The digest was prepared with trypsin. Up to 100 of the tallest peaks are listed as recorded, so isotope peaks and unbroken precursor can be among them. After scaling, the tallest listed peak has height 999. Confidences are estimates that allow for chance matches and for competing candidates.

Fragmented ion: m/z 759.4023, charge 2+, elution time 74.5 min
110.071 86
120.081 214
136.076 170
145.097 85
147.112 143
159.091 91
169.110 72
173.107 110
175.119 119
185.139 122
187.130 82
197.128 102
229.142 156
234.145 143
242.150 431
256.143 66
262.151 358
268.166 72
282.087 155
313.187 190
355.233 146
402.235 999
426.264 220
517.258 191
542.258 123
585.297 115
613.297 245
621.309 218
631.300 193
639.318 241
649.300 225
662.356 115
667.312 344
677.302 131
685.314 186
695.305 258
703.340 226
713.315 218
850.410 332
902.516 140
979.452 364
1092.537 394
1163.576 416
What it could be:
  AGLLALEFWDPASK	99%
Modifications: none
Formula: C72H108N16O20
Theoretical neutral mass: 1516.7926 Da
Mass error: -1.7 ppm
Intensity explained: 45%
Cleavages seen: 10 of 13
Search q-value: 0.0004
Order taken from the database: A1-L3, P11-A12
Peak assignments: 120.081 [immonium F]; 147.112 [y1]; 159.091 [immonium W]; 234.145 [y2]; 242.150 [b3]; 355.233 [b4]; 402.235 [y4]; 517.258 [y5]; 703.340 [y6]; 850.410 [y7]; 979.452 [y8]; 1092.537 [y9]; 1163.576 [y10]